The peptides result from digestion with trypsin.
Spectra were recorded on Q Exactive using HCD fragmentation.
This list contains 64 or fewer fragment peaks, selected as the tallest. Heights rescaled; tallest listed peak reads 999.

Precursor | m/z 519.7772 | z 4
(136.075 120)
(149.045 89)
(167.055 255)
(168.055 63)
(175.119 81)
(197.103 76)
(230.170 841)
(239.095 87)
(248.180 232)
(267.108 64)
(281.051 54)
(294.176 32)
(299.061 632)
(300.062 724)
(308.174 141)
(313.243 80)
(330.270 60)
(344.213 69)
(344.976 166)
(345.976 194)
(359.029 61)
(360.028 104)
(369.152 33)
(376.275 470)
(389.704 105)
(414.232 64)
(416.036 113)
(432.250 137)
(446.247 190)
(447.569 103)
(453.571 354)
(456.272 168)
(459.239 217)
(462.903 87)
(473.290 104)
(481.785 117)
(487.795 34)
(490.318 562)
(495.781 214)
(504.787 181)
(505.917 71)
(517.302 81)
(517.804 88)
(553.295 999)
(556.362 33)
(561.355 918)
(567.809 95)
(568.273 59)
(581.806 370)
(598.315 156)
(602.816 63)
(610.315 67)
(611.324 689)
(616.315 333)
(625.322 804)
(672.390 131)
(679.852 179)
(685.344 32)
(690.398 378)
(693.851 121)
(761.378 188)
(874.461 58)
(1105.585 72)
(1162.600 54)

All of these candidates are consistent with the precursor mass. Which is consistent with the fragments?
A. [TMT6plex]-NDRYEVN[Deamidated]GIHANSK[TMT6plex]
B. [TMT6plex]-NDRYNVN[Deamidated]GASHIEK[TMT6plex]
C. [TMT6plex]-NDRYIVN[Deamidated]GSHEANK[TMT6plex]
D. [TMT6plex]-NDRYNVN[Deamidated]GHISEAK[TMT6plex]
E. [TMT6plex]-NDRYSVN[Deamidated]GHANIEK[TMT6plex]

Choose C, [TMT6plex]-NDRYIVN[Deamidated]GSHEANK[TMT6plex].

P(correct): 99%
Peak assignments: 136.075 immonium Y; 230.170 tag ion; 267.108 int(HE); 308.174 b3(2+); 344.213 b1; 376.275 y1; 389.704 b4(2+); 414.232 y5(2+); 446.247 b5(2+); 459.239 b2; 462.903 b10(3+); 473.290 y2-NH3; 490.318 y2; 495.781 b6(2+); 505.917 b11(3+); 553.295 b7(2+); 561.355 y3; 581.806 b8(2+); 598.315 b3-NH3; 616.315 b9-H2O(2+); 625.322 b9(2+); 672.390 y4-H2O; 685.344 b10-NH3(2+); 690.398 y4; 693.851 b10(2+); 761.378 b4-NH3; 874.461 b5-NH3; 1105.585 b7; 1162.600 b8